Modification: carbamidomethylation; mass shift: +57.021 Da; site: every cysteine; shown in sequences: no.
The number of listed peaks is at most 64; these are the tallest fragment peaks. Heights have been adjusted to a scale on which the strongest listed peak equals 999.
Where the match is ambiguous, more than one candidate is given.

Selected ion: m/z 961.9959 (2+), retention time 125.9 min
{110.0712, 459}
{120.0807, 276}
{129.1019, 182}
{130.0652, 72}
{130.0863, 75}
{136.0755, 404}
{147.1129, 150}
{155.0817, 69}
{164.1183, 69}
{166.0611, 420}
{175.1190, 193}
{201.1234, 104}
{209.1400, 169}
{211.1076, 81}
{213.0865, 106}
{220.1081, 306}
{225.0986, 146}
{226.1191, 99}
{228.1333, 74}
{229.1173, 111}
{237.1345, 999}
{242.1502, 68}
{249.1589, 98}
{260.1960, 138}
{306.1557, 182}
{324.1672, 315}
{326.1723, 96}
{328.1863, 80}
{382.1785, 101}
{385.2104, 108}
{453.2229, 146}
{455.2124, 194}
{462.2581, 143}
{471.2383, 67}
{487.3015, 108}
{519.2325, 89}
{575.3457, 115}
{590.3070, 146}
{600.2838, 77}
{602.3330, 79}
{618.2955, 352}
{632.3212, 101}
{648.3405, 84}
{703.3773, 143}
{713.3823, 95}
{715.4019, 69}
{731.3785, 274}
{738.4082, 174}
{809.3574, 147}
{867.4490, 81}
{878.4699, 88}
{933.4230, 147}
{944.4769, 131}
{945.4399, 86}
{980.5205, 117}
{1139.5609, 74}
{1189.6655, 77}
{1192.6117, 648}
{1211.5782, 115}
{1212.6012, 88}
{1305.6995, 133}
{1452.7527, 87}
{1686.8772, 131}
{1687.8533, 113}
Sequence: VHSFFIPDIEYLSDLK
Chance of being right: 99%
Mods: none
Elemental formula: C92H135N19O26
Error: -2.8 ppm
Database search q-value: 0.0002
Residues the ladder does not order: V1-H2, P7-D8, S13-D14
Peak annotations:
  110.0712 immonium H
  120.0807 immonium F
  129.1019 y1-H2O
  130.0863 y1-NH3
  136.0755 immonium Y
  147.1129 y1
  201.1234 internal LS
  209.1400 a2
  213.0865 internal PD
  225.0986 internal HS
  229.1173 internal DI
  237.1345 b2
  260.1960 y2
  306.1557 b3-H2O
  324.1672 b3
  326.1723 internal IPD
  382.1785 internal SFF
  453.2229 b4-H2O
  455.2124 internal PDIE
  462.2581 y4
  471.2383 b4
  519.2325 internal HSFF
  575.3457 y5
  590.3070 a5
  600.2838 b5-H2O
  618.2955 b5
  713.3823 b6-H2O
  731.3785 b6
  738.4082 y6
  867.4490 y7
  980.5205 y8
  1192.6117 y10
  1305.6995 y11
  1452.7527 y12
  1686.8772 y14

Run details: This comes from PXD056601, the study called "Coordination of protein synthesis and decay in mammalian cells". The biological material was derived from Mus musculus. Digestion was done with trypsin. Measured on Orbitrap Exploris 480 (HCD).